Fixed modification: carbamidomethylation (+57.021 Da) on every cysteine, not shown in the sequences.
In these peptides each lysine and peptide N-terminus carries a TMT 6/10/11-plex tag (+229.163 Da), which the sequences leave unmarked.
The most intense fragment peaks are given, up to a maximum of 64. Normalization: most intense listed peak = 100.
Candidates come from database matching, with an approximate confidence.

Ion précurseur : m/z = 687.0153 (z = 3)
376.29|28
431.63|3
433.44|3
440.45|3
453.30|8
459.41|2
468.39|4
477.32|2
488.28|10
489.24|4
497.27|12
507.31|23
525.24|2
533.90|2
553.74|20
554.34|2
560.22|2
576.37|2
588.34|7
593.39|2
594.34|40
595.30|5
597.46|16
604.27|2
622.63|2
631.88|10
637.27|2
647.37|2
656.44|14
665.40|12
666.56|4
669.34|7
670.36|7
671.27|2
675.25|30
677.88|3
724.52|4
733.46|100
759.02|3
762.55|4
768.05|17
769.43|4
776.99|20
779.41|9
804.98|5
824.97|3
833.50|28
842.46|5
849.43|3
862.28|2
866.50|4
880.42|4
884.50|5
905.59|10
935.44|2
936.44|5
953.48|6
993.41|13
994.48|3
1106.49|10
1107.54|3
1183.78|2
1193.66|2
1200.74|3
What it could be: {"ECMETLLSSNASMK": "99%"}
Modified residues: only the fixed ones
Formula: C79[13C]8H149N19[15N]2O29S3
Monoisotopic mass: 2058.0201 Da
Precursor error: +1.9 ppm
Intensity explained: 71%
Cleavages seen: 9 of 13
Source protein: Golgin subfamily B member 1 (GOLGB1, Q14789)
Organism: Homo sapiens
Observed mass: 2058.024 Da
Fragment ions: 376.29 [y1] | 507.31 [y2] | 594.34 [y3] | 665.40 [y4] | 779.41 [y5] | 866.50 [y6] | 953.48 [y7] | 477.32 [y7²⁺] | 880.42 [b5] | 993.41 [b6] | 497.27 [b6²⁺] | 1106.49 [b7] | 553.74 [b7²⁺] | 1193.66 [b8] | 597.46 [b8²⁺] | 733.46 [b11²⁺] | 776.99 [b12²⁺] | 576.37 [y3-H2O] | 647.37 [y4-H2O] | 849.43 [y6-NH3] | 936.44 [y7-NH3] | 588.34 [b8-H2O²⁺] | 768.05 [b12-H2O²⁺] | 833.50 [b13-H2O²⁺] | 631.88 [b9-H2O²⁺ or y10-H2O²⁺] | 595.30 [y3 iso1] | 666.56 [y4 iso1] | 994.48 [b6 iso1] | 1107.54 [b7 iso1]

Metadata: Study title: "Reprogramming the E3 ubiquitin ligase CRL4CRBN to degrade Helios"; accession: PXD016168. Species of origin: Homo sapiens. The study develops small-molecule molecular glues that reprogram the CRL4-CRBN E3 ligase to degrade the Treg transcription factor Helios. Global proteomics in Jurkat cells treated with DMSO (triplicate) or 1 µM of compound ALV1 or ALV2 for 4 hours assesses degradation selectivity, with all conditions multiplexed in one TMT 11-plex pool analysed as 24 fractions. Conditions of this sample: run type: fraction series; strain: Jurkat; material: cells; health: T-cell acute lymphoblastic leukemia cell line; time: 4 hours; tmt channels: vehicle (DMSO) x3, ALV1 1 µM, ALV2 1 µM; fraction: 1. Proteolysis: trypsin. Tandem mass spectra were obtained on Orbitrap Fusion Lumos by means of CID fragmentation. The fragment scans are low resolution (about ±0.5 m/z).